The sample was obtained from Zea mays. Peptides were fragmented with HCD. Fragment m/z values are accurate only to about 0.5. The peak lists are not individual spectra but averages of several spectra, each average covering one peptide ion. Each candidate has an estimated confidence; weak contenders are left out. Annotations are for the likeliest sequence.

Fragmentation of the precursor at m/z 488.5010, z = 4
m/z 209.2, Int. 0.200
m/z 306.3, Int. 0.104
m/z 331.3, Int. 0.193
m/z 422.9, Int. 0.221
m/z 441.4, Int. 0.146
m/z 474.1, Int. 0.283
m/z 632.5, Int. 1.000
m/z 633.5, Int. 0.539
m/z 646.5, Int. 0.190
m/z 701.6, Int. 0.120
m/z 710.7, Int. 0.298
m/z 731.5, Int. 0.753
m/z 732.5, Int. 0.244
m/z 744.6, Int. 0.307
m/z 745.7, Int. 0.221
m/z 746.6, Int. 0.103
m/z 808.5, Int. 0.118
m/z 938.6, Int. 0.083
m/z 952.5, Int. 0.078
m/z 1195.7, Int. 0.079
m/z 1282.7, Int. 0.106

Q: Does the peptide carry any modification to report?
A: No, none.

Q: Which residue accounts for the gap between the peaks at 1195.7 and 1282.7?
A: The gap equals 87.0 and corresponds to serine (S), which has a residue mass of 87.0.

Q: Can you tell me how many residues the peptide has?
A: It contains 18 residues.

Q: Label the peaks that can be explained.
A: [(331.3, "y3 +LAK"), (744.6, "y6 +VWQ"), (938.6, "y8 +GH"), (1195.7, "y11 +GAE"), (1282.7, "y12 +S"), (710.7, "y13²⁺ +H"), (474.1, "y13³⁺"), (701.6, "y13-H2O²⁺"), (441.4, "y7²⁺ or y4-H2O")]

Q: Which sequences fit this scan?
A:
#1 VYTPAHSGAEGHVWQLAK (near certain, 99%)

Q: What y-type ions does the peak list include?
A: y3, y6, y8, y11, y12 and y13.

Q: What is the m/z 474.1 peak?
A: At m/z 474.1 the ion is y13³⁺, which denotes the last 13 residues (HSGAEGHVWQLAK), charge 3+.